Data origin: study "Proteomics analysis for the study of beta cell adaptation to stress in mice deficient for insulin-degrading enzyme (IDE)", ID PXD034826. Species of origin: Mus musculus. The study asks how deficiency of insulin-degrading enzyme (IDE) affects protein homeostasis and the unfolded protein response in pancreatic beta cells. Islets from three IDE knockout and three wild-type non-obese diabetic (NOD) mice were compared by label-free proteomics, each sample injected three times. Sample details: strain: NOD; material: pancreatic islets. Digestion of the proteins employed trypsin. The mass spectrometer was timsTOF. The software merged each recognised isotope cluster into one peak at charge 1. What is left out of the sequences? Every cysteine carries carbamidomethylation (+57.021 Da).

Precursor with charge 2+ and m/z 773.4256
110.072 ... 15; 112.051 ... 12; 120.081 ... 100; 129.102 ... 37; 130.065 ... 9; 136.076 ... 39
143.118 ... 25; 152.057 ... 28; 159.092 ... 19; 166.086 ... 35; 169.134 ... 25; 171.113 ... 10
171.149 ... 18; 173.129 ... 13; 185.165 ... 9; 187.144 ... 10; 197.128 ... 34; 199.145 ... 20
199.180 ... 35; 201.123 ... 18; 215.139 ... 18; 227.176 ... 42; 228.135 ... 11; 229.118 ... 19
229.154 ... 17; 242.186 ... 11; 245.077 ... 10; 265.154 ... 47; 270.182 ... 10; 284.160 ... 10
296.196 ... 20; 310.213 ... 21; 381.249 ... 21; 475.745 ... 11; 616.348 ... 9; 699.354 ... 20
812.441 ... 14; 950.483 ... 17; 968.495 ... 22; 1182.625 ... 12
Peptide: ILVEDELSSPVVVF - 90%
Mass error: +1.9 ppm
Share of listed intensity explained: 41%
Backbone bonds with an ion: 6 of 13
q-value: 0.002
Termini: one end was not made by the enzyme
Annotation: 166.086 = y1; 265.154 = y2; 227.176 = b2; 699.354 = b6; 812.441 = b7; 1182.625 = b11; 968.495 = b9-H2O; 199.180 = a2; 284.160 = int SPV; 296.196 = int PVV; 120.081 = immonium F